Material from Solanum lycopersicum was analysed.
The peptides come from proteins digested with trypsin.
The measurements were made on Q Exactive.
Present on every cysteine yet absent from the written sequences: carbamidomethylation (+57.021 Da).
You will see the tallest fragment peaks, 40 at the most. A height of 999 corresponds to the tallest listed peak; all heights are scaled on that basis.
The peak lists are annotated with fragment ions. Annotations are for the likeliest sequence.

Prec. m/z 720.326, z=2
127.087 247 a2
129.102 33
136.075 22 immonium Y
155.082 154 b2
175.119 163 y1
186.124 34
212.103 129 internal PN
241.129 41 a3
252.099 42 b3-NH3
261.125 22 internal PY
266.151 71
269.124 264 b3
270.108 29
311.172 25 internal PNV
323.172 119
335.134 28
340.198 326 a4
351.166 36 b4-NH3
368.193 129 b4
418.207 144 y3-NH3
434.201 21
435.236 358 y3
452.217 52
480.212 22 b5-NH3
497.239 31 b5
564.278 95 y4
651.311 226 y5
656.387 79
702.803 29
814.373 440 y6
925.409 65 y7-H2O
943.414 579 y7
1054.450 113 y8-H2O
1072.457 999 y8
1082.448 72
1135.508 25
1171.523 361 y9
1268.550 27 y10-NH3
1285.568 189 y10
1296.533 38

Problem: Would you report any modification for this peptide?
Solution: Negative.

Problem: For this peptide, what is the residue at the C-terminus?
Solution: Arginine, R.

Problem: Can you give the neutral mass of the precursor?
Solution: Applying (m/z − 1.00728) × 2 yields 1438.637 Da.

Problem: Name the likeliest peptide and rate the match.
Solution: GPNVEEYSEPYR [99%]

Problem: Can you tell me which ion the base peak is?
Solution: m/z: 1072.457 | Ion: y8 | Description: the last 8 residues (EEYSEPYR), charge 1+

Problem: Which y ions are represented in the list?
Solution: y1, y3, y4, y5, y6, y7, y8, y9 and y10.

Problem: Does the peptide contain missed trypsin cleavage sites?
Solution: No, none.

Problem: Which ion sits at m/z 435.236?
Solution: Ion y3 is the peak at m/z 435.236: the last 3 residues (PYR), charge 1+.